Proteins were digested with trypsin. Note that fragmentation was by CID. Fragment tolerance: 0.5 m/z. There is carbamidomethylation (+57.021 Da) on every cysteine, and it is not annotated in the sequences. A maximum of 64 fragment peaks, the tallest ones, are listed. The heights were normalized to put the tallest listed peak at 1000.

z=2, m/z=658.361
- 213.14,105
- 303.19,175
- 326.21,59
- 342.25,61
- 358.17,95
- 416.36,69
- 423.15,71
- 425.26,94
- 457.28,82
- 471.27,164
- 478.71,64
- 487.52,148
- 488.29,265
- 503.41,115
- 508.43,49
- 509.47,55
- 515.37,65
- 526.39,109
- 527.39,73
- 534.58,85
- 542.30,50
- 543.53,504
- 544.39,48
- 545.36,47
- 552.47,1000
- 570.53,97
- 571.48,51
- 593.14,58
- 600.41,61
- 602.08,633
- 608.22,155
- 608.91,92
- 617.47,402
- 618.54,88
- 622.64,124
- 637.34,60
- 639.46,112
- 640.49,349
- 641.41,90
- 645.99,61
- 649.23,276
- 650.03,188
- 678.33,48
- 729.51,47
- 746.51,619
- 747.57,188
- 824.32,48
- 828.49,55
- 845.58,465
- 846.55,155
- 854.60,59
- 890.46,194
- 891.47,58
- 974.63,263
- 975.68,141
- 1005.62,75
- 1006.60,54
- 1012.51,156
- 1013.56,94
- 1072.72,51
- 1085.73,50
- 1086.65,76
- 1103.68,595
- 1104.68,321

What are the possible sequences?
IVEEVENSLKR
Posterior probability: 0.99
Next best: none close

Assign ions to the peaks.
303.19 → y2
416.36 → y3
503.41 → y4
617.47 → y5
746.51 → y6
845.58 → y7
974.63 → y8
1103.68 → y9
552.47 → y9++
602.08 → y10++
213.14 → b2
342.25 → b3
471.27 → b4
570.53 → b5
600.41 → y5-NH3
729.51 → y6-NH3
828.49 → y7-NH3
1085.73 → y9-H2O
1086.65 → y9-NH3
543.53 → y9-H2O++
618.54 → y5 isotope
747.57 → y6 isotope
846.55 → y7 isotope
975.68 → y8 isotope
1104.68 → y9 isotope

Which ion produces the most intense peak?
At m/z 552.47 the ion is y9++, which denotes the last 9 residues (EEVENSLKR), charge 2+.

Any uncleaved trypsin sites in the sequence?
missed=1; after K10.